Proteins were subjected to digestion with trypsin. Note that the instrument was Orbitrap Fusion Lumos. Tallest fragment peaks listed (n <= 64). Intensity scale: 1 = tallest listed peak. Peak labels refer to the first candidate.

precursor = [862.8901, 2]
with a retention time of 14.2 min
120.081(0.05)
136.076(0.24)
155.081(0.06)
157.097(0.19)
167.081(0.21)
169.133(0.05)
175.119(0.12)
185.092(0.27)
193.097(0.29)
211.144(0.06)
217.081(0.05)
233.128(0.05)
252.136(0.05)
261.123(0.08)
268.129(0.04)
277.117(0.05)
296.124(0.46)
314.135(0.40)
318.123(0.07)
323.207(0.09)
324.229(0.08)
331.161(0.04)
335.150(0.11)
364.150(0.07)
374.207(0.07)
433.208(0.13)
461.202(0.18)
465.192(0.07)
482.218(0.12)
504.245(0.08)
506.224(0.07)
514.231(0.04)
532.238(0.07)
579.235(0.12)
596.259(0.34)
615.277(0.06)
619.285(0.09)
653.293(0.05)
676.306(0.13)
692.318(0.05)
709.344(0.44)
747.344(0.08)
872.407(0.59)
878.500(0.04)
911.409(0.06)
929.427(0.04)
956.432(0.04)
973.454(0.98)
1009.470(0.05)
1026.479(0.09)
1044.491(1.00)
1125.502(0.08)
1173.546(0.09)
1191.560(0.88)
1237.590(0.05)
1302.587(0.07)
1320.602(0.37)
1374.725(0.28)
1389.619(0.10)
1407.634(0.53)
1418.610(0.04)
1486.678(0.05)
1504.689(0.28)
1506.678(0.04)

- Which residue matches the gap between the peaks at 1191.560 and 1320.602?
  The peaks are 129.042 apart, matching glutamate (E) with residue mass 129.043.

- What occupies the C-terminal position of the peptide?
  R, arginine.

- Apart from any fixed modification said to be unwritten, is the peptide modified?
  Yes. Present: carbamidomethylation on C13.

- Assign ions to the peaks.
  m/z 175.119: y1 +R
m/z 335.150: y2 +C[Carbamidomethyl]
m/z 482.218: y3 +F
m/z 596.259: y4 +N
m/z 709.344: y5 +L
m/z 872.407: y6 +Y
m/z 973.454: y7 +T
m/z 1044.491: y8 +A
m/z 1191.560: y9 +F
m/z 1320.602: y10 +E
m/z 1407.634: y11 +S
m/z 1504.689: y12 +P
m/z 318.123: y2-NH3
m/z 465.192: y3-NH3
m/z 579.235: y4-NH3
m/z 692.318: y5-NH3
m/z 956.432: y7-NH3
m/z 1026.479: y8-H2O
m/z 514.231: y8-NH3^2+
m/z 1173.546: y9-H2O
m/z 1302.587: y10-H2O
m/z 1389.619: y11-H2O
m/z 1486.678: y12-H2O
m/z 193.097: a2
m/z 157.097: PS-CO internal
m/z 167.081: PS-H2O internal
m/z 185.092: PS internal
m/z 217.081: SE internal
m/z 233.128: YP-CO internal
m/z 261.123: YP internal
m/z 277.117: EF internal
m/z 296.124: PSE-H2O internal
m/z 314.135: PSE internal
m/z 364.150: SEF internal
m/z 461.202: PSEF internal
m/z 532.238: PSEFA internal
m/z 120.081: imm F
m/z 136.076: imm Y

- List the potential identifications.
  GYPSEFATYLNFC[Carbamidomethyl]R
Assignment confidence: 0.99

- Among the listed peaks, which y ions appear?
  y1, y2, y3, y4, y5, y6, y7, y8, y9, y10, y11 and y12.